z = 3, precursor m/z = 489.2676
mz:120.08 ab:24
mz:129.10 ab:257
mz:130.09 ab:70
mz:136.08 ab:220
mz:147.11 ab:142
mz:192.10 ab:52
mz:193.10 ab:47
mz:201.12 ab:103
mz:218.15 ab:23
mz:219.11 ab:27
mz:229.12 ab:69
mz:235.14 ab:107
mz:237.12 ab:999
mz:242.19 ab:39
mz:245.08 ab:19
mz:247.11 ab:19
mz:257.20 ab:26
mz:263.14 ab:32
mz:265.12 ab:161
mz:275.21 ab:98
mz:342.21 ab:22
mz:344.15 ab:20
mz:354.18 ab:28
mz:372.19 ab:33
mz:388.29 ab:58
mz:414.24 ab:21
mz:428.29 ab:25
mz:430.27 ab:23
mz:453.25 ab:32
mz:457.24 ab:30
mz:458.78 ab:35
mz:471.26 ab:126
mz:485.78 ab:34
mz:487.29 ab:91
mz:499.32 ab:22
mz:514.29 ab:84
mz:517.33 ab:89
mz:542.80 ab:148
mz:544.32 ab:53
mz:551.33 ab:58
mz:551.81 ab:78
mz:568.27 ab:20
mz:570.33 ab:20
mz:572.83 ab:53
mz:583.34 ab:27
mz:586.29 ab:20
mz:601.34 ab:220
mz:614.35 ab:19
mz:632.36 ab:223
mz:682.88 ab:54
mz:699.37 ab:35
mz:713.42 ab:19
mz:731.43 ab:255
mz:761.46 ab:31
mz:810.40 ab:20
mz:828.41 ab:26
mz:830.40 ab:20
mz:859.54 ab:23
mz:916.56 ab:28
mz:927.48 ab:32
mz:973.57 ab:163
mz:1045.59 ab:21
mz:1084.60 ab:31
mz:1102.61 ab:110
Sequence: TYVEK(+114.04)VDELKK (99%)
Modified residues: a diglycine remnant of ubiquitin on K5 | Chemical formula: C65H108N16O22 | Calculated monoisotopic mass: 1464.7824 Da | Mass error: -1.0 ppm | Matched intensity: 83% | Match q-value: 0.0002 | Neutral mass: 1464.781 Da
Fragment annotation:
mz:120.08 ab:24 = unknown
mz:129.10 ab:257 = y1-H2O
mz:130.09 ab:70 = y1-NH3
mz:136.08 ab:220 = immonium Y
mz:147.11 ab:142 = y1
mz:192.10 ab:52 = unknown
mz:193.10 ab:47 = unknown
mz:201.12 ab:103 = int(VE-CO)
mz:218.15 ab:23 = unknown
mz:219.11 ab:27 = unknown
mz:229.12 ab:69 = int(VE)
mz:235.14 ab:107 = int(YV-CO)
mz:237.12 ab:999 = a2
mz:242.19 ab:39 = int(LK)
mz:245.08 ab:19 = int(DE)
mz:247.11 ab:19 = b2-H2O
mz:257.20 ab:26 = y2-H2O
mz:263.14 ab:32 = int(YV)
mz:265.12 ab:161 = b2
mz:275.21 ab:98 = y2
mz:342.21 ab:22 = int(K(+114.04)V)
mz:344.15 ab:20 = int(VDE)
mz:354.18 ab:28 = int(EK(+114.04)-H2O)
mz:372.19 ab:33 = int(EK(+114.04))
mz:388.29 ab:58 = y3
mz:414.24 ab:21 = unknown
mz:428.29 ab:25 = unknown
mz:430.27 ab:23 = unknown
mz:453.25 ab:32 = int(VEK(+114.04)-H2O)
mz:457.24 ab:30 = unknown
mz:458.78 ab:35 = unknown
mz:471.26 ab:126 = int(VEK(+114.04))
mz:485.78 ab:34 = unknown
mz:487.29 ab:91 = y7²⁺
mz:499.32 ab:22 = y4-H2O
mz:514.29 ab:84 = unknown
mz:517.33 ab:89 = y4
mz:542.80 ab:148 = y8-H2O²⁺
mz:544.32 ab:53 = unknown
mz:551.33 ab:58 = unknown
mz:551.81 ab:78 = y8²⁺
mz:568.27 ab:20 = unknown
mz:570.33 ab:20 = int(VEK(+114.04)V)
mz:572.83 ab:53 = unknown
mz:583.34 ab:27 = unknown
mz:586.29 ab:20 = int(EK(+114.04)VD)
mz:601.34 ab:220 = y9²⁺
mz:614.35 ab:19 = y5-H2O
mz:632.36 ab:223 = y5
mz:682.88 ab:54 = y10²⁺
mz:699.37 ab:35 = unknown
mz:713.42 ab:19 = y6-H2O
mz:731.43 ab:255 = y6
mz:761.46 ab:31 = unknown
mz:810.40 ab:20 = unknown
mz:828.41 ab:26 = unknown
mz:830.40 ab:20 = unknown
mz:859.54 ab:23 = unknown
mz:916.56 ab:28 = unknown
mz:927.48 ab:32 = unknown
mz:973.57 ab:163 = y7
mz:1045.59 ab:21 = unknown
mz:1084.60 ab:31 = y8-H2O
mz:1102.61 ab:110 = y8

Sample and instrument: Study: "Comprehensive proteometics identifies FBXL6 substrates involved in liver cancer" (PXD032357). The sample was taken from Mus musculus. Recorded for this sample: material: liver tissue; health: tumour-adjacent tissue. Protein cleavage by trypsin. Acquisition details: instrument Orbitrap Fusion, fragmentation HCD.